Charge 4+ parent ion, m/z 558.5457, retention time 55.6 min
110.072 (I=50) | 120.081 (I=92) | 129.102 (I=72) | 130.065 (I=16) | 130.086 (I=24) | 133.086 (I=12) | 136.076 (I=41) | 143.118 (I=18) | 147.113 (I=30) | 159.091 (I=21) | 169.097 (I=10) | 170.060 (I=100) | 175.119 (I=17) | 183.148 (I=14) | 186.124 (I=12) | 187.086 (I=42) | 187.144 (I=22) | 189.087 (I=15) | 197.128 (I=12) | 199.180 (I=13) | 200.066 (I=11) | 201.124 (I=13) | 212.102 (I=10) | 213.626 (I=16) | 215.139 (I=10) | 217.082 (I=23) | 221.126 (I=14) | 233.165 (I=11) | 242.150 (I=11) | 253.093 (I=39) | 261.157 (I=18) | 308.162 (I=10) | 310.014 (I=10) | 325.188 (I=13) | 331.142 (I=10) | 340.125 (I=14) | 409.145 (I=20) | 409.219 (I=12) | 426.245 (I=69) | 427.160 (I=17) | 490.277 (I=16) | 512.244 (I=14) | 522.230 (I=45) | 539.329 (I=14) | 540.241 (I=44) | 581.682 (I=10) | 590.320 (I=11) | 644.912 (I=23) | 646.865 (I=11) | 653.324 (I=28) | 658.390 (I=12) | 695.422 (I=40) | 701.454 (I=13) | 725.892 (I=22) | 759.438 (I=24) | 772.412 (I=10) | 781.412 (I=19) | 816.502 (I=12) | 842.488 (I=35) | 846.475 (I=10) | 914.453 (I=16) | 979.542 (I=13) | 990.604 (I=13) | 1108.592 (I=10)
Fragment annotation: 120.081: F immonium, 426.245: y4, 110.072: H immonium, 522.230: b5-H2O, 540.241: b5, 695.422: y7, 253.093: b2, 842.488: y8, 653.324: b6, 187.144: int TL-CO, 725.892: y14²⁺, 409.145: b4-H2O, 781.412: y15-NH3²⁺, 427.160: b4, 175.119: y1, 213.626: y4²⁺, 490.277: y9²⁺, 340.125: b3, 539.329: y5, 512.244: a5, 979.542: y9, 201.124: int SL, 197.128: int TL-H2O, 409.219: y4-NH3, 646.865: y12²⁺, 590.320: y11²⁺, 242.150: int LQ, 215.139: int TL, 1108.592: y10
Assignment: DHSSLLQGTLAEHFGVLPGPR
Confidence: 99%
Mods: none; Elemental formula: C99H155N29O30; Theoretical neutral mass: 2230.1495 Da; Mass error: +1.9 ppm; Cleavages seen: 15 of 20; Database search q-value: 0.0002; Protein match: Regulation of nuclear pre-mRNA domain-containing protein 2 (RPRD2, Q5VT52); Protein positions: 1327-1347; Order taken from the database: D1-H2, G8-T9, G15-V16, P18-P20

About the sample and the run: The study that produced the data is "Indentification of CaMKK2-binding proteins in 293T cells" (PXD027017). Source organism: Homo sapiens. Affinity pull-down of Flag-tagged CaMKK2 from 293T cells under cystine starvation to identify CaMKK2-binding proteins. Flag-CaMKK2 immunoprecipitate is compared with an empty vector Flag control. The sample: strain: HEK293T; material: cells; genotype: Flag empty vector; treatment: pull-down control (Flag empty vector); extract: anti-Flag immunoprecipitate. The digest was prepared with trypsin. Note that the data were acquired on Q Exactive with HCD fragmentation.